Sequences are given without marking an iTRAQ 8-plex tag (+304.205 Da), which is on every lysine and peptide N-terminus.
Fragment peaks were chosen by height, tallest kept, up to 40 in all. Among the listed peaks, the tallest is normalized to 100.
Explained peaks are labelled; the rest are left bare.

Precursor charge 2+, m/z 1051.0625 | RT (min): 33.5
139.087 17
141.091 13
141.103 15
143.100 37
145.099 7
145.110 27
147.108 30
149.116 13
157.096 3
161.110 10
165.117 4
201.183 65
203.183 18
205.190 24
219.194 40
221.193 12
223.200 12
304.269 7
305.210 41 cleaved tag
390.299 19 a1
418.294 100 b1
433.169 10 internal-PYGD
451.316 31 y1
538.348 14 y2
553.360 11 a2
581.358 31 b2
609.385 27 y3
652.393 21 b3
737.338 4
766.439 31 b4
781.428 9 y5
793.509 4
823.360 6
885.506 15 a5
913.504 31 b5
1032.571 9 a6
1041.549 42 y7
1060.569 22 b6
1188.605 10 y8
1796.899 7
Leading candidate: IYANFFPYGDASK
Probability correct: 0.99
Modifications: only the fixed ones
Formula: C86[13C]14H145N21[15N]2O26
Backbone bonds with an ion: 10 of 12
Measured neutral mass: 2100.110 Da
Stretches of unproven order: P7-Y8, G9-D10

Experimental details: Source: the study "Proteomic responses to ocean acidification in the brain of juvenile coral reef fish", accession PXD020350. Species sampled: Acanthochromis polyacanthus. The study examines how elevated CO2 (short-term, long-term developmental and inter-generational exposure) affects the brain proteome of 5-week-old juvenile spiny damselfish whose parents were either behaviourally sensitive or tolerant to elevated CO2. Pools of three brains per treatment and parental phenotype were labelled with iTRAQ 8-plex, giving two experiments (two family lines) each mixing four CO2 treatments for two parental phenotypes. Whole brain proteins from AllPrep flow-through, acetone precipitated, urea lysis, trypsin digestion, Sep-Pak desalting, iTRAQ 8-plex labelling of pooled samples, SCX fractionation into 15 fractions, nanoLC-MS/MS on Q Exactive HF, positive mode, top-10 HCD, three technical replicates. Enzyme: trypsin. Instrument | Q Exactive HF.